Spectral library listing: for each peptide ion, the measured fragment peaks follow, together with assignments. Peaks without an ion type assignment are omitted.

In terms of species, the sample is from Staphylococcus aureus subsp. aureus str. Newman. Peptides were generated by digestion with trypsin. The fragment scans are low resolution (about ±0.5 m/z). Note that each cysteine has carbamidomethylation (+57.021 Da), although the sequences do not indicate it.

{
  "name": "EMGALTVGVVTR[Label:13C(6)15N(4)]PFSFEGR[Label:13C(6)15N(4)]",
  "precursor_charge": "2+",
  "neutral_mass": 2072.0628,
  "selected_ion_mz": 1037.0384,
  "peaks": [[585.38, 67, "b6-H2O"], [736.00, 60, "y13++"], [741.46, 45, "b8-H2O"], [786.33, 89, "y14++"], [831.50, 148, "y7-H2O"], [849.46, 421, "y7"], [850.51, 86, "y7 isotope"], [898.19, 45, "y17-H2O++"], [972.70, 807, "y18++"], [997.59, 101, "y8-H2O"], [1015.64, 195, "y8"], [1028.17, 999, "prec-H2O++"], [1098.67, 140, "y9-H2O"], [1116.70, 49, "y9"], [1197.72, 160, "y10-H2O"], [1206.73, 81, "b12-H2O"], [1224.74, 170, "b12"], [1225.76, 52, "b12 isotope"], [1296.85, 71, "y11-H2O"], [1353.81, 361, "y12-H2O"], [1354.76, 137, "y12-H2O isotope"], [1371.89, 47, "y12"], [1452.92, 123, "y13-H2O"], [1453.98, 51, "y13-H2O isotope"], [1553.92, 115, "y14-H2O"], [1702.98, 47, "b16"], [1804.09, 46, "a17"], [1813.96, 96, "b17-H2O"], [1831.99, 301, "b17"], [1833.07, 119, "b17 isotope"], [1889.07, 72, "b18"]]
}
Match probability: 99%